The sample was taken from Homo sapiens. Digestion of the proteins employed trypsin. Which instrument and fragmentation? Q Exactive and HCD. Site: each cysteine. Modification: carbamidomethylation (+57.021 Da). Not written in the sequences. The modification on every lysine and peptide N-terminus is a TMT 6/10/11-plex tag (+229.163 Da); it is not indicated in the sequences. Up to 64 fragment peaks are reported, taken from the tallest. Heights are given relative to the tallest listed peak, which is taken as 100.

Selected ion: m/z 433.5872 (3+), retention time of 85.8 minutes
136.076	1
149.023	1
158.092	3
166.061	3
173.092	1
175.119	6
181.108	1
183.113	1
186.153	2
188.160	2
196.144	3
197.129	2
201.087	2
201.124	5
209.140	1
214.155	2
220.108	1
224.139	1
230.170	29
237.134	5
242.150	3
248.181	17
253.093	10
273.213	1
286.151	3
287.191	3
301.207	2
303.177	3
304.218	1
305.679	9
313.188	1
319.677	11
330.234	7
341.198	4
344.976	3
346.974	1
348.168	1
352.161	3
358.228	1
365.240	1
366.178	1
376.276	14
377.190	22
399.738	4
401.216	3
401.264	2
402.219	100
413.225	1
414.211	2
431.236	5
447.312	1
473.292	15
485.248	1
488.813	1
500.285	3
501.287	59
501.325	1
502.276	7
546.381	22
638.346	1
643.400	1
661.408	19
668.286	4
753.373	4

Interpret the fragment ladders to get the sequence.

Since the precursor at m/z 433.5872 has charge 3+, its neutral mass is 1297.740 Da.

y series from the C-terminal end, starting value H2O + H+ (19.018):
y1 376.276: +357.258 = K(+229.16)
y3 546.381: +170.105 = a gap, perhaps A + V, or G + L/I
y4 661.408: +115.027 = D
From: last y ion; to: whole peptide (MH+); difference: 637.34 = a gap, not read here

b series from the N-terminal end, starting value H+ (1.007):
b1 287.191: +286.184 = G with the terminal +229.16
b2 402.219: +115.028 = D
b3 501.287: +99.068 = V
b4 638.346: +137.059 = H
b5 753.373: +115.027 = D
From the last b ion to the whole peptide (MH+, less water): 527.36 = a gap, not read here

So far the sequence reads GDVHD<gap 170.105>K, with masses in place of the unread parts.

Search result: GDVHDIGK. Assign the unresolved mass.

170.105: IG, 170.106 by calculation
The whole peptide comes to 1297.740 Da, against 1297.740 measured.

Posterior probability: 99%
Assignments: 402.219 b2, 501.287 b3, 230.170 intact tag, 546.381 y3, 377.190 b5^2+, 661.408 y4, 473.292 a3, 376.276 y1, 319.677 b4^2+, 253.093 internal-HD, 237.134 internal-VH, 753.373 b5, 399.738 y5^2+, 287.191 b1, 352.161 internal-DVH, 638.346 b4, 209.140 internal-VH-28, 643.400 y4-18, 366.178 internal-HDI